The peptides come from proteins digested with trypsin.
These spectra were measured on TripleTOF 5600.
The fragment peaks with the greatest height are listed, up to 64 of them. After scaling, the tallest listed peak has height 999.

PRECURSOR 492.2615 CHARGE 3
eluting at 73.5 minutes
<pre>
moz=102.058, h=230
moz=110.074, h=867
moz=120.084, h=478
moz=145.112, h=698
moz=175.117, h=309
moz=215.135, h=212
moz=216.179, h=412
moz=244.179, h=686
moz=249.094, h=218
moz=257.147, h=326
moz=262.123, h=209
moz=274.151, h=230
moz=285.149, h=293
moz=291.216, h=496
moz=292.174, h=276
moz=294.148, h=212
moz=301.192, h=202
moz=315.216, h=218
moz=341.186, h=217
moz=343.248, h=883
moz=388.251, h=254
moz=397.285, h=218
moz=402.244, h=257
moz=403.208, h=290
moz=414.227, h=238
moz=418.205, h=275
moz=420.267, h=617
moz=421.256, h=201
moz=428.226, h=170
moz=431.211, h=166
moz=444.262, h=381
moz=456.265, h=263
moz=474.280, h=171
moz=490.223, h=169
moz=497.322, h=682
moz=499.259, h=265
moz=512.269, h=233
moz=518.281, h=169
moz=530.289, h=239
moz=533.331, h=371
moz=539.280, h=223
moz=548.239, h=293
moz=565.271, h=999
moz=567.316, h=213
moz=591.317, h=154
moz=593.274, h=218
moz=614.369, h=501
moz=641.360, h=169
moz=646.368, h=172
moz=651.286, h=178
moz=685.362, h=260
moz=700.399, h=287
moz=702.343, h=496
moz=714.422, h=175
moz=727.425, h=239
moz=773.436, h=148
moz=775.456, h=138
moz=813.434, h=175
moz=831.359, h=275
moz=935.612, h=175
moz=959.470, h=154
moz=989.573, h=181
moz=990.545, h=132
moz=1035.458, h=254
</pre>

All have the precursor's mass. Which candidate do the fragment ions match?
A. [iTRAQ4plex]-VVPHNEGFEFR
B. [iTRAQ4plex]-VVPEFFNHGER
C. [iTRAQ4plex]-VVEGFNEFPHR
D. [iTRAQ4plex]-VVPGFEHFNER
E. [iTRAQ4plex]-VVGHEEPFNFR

D

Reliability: 99%
Peak identities: 565.271 y4; 343.248 b2; 110.074 imm H; 244.179 b1; 497.322 b4; 702.343 y5; 120.084 imm F; 216.179 a1; 175.117 y1; 548.239 y4-NH3; 418.205 y3; 831.359 y6; 1035.458 y8; 773.436 b6